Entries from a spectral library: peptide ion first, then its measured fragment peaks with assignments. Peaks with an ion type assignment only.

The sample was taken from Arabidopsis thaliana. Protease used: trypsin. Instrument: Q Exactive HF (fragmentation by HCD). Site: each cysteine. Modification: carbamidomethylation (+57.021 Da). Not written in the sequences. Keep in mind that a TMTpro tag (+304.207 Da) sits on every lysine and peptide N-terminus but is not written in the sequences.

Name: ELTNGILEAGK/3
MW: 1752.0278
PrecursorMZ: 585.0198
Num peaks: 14
102.0555 9 immonium E
305.2144 30 whole tag
434.2572 20 b1
451.3201 100 y1
508.3423 55 y2
547.3416 18 b2
579.3788 32 y3
630.3791 7 b3-H2O
648.3901 14 b3
708.4153 11 y4
762.4311 12 b4
819.4532 76 b5
904.5423 8 a6
932.5378 19 b6
Certainty: confident, 99%

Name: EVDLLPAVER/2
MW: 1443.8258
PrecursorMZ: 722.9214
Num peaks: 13
102.0554 16 immonium E
158.0926 13 y1-NH3
175.1190 100 y1
305.2140 23 whole tag
406.2612 12 a1
434.2592 16 b1
505.3296 7 a2
554.2944 10 y5-NH3
571.3196 15 y5
648.3519 34 b3
761.4386 17 b4
797.4870 42 y7
874.5219 15 b5
Certainty: confident, 99%

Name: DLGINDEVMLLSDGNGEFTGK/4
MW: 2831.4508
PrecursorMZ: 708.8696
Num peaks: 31
102.0553 19 immonium E
104.0532 14 immonium M
120.0809 79 immonium F
187.0714 6 internal-GE
201.1233 7 internal-LS
217.1367 12 internal-ML-CO
221.1282 7 internal-FT-CO
230.0770 27 internal-ND
231.1149 6 internal-VM
245.0768 17 internal-DE
245.1317 10 internal-ML
249.1233 7 internal-FT
305.2139 13 whole tag
341.1089 7 internal-NDE-H2O
359.1193 17 internal-NDE
420.2407 22 b1
451.3192 62 y1
508.3412 100 y2
533.3250 20 b2
590.3453 74 b3
609.3883 60 y3
675.4346 11 a4
703.4302 68 b4
738.4457 8 y4-H2O
756.4561 31 y4
817.4727 19 b5
932.4981 24 b6
942.5197 6 y6
1061.5406 43 b7
1160.6104 15 b8
1291.6510 8 b9
Certainty: confident, 99%

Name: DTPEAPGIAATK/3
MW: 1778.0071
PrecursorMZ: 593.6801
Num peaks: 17
226.1189 13 internal-APG
268.1659 27 internal-PGI
305.2145 34 whole tag
339.2027 14 internal-APGI
420.2413 33 b1
451.3202 100 y1
521.2900 55 b2
552.3685 52 y2
605.3948 11 y3-H2O
623.4053 41 y3
676.4299 9 y4-H2O
694.4440 37 y4
719.3890 13 a4
747.3849 77 b4
790.4263 17 a5
818.4219 86 b5
972.5003 31 b7
Certainty: probable, 90%

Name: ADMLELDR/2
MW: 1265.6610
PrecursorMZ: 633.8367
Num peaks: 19
102.0555 7 immonium E
112.0874 12 immonium R-NH3
157.1088 3 y1-H2O
158.0926 17 y1-NH3
175.1192 100 y1
273.1193 8 y2-NH3
290.1454 14 y2
305.2144 11 whole tag
348.2571 3 a1
374.1740 3 internal-MLE
376.2516 5 b1
386.2034 5 y3-NH3
403.2300 14 y3
491.2797 14 b2
622.3198 14 b3
735.4037 9 b4
776.3968 31 y6
864.4449 9 b5
891.4240 4 y7
Certainty: confident, 99%